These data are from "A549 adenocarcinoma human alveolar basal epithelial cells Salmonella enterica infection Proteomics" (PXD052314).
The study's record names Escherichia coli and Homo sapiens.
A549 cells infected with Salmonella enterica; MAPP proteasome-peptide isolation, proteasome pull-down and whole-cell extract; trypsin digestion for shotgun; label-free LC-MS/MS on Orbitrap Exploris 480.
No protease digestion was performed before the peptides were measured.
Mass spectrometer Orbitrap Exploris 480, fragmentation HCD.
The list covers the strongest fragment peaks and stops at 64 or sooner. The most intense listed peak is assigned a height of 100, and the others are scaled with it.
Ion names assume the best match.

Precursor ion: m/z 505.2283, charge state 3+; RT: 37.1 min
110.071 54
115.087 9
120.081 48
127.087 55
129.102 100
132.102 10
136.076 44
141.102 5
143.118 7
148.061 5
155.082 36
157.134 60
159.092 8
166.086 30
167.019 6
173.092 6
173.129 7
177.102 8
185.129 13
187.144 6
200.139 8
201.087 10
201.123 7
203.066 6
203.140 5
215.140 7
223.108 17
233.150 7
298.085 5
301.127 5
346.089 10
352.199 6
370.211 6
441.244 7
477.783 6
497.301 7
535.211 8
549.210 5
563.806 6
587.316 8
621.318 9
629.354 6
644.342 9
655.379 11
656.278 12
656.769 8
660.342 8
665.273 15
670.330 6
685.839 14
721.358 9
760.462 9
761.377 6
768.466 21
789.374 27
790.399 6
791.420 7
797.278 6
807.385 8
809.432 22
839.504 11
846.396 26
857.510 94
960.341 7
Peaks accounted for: [(132.102, "y1 +L"), (233.150, "y2 +T"), (370.211, "y3 +H"), (670.330, "y5 +HY"), (807.385, "y6 +H"), (665.273, "y10^2"), (185.129, "b2 +AL"), (215.140, "y2-18"), (352.199, "y3-18"), (789.374, "y6-18"), (656.278, "y10-18^2"), (157.134, "a2"), (110.071, "Imm-H"), (136.076, "Imm-Y")]
Ranked matches:
1) ALDDYEHHYHTL - 0.99
Modifications: none; Molecular formula: C68H92N18O22; Calculated monoisotopic mass: 1512.6634 Da; Precursor mass error: -0.2 ppm; Intensity explained: 27%; Bond coverage: 6 of 11; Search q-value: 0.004; Neutral mass: 1512.663 Da